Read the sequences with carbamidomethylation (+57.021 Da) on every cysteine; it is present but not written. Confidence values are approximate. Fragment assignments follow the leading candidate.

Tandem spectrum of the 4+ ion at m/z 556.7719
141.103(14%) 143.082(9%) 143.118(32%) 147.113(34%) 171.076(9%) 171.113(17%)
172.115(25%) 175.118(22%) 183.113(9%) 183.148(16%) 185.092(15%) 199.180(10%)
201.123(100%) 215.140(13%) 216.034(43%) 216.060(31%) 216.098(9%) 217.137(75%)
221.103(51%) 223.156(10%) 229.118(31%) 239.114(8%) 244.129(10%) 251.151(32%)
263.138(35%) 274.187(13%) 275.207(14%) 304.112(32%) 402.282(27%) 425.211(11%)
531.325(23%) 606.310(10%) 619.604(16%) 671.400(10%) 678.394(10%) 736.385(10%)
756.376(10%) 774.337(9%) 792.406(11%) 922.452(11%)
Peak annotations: 147.113 [y1] | 402.282 [y3] | 531.325 [y4] | 678.394 [y5] | 229.118 [b2] | 201.123 [a2]
Best match: DLIHTGVANDHEEDFEVRK
Reliability: fairly confident, 90%
Modified residues: none
Precursor error: +1.3 ppm
Bonds covered: 5 of 18
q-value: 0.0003
Source protein: Transportin-3 (TNPO3, A5D7C4)
Species: Bos taurus
Neutral mass: 2223.058 Da

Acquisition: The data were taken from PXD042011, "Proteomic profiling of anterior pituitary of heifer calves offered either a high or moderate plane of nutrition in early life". The sample analysed here came from Bos taurus. Sample conditions: material: anterior pituitary; time: 21 weeks of age. Proteolysis: trypsin. Measured on Q Exactive HF (HCD).